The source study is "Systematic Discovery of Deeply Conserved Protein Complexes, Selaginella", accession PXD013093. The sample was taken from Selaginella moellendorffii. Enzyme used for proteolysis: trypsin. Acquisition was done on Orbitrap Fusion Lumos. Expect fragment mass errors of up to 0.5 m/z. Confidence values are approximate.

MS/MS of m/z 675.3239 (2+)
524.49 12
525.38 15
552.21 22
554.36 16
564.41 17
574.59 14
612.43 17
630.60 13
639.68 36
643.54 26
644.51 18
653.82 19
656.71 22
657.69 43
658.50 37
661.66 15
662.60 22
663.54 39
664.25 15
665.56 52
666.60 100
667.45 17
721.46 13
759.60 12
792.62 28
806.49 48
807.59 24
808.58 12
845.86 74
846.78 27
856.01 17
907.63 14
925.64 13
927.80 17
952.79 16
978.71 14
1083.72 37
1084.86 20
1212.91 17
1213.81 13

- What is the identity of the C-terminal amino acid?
  The residue is lysine (K).

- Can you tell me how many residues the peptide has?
  Residues: 11.

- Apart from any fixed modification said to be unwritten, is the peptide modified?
  Negative.

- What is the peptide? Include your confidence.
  {"HEMSVLEVYDK": 0.98}

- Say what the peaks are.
  y4 = 524.49, y9 = 1083.72, b8 = 925.64, precursor-H2O++ = 666.60, y9 iso1 = 1084.86

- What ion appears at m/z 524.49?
  The ion observed at m/z 524.49 is y4. It represents the last 4 residues (VYDK), charge 1+.

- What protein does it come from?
  ER membrane protein complex subunit 1 (SELMODRAFT_84520, D8R415), residues 741 to 751; it is shared, with other genes numbering 1.

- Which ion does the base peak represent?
  m/z: 666.60 | Ion: precursor-H2O++ | Description: the whole peptide after loss of water